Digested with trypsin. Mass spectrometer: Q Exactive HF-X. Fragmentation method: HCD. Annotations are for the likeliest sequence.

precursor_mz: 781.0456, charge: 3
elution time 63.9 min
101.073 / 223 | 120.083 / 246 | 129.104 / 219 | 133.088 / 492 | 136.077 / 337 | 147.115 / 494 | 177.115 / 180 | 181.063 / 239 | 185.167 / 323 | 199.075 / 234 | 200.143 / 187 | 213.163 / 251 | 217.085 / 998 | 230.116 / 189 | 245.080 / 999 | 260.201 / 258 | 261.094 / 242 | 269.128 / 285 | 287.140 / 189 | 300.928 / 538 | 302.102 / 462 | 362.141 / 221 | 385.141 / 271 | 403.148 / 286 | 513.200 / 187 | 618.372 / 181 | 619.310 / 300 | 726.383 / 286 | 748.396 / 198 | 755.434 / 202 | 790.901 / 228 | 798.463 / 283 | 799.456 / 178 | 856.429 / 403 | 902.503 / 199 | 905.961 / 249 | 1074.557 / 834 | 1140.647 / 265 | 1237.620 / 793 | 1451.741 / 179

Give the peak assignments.
y1 +K	147.115
y2 +I	260.201
y5 +MNI	618.372
y6 +H	755.434
y7 +F	902.503
y9 +GD	1074.557
y10 +Y	1237.620
y10++	619.310
y12 +TL	1451.741
y12++	726.383
y13++ +E	790.901
y14++ +M	856.429
y15++ +V	905.961
b2 +DE	245.080
b3 +G	302.102
b4 +T	403.148
y1-H2O	129.104
b4-H2O	385.141
b5-H2O	513.200
a2	217.085
internal TQ	230.116
internal ME	261.094
internal GTQ-H2O	269.128
internal GTQ	287.140
internal MET	362.141
imm(Q)	101.073
imm(F)	120.083
imm(Y)	136.077

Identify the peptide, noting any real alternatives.
DEGTQVMETLYGDFHMNIIK (firm, 99%)

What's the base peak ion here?
mz=245.080; ion=b2; description=the first 2 residues (DE), charge 1+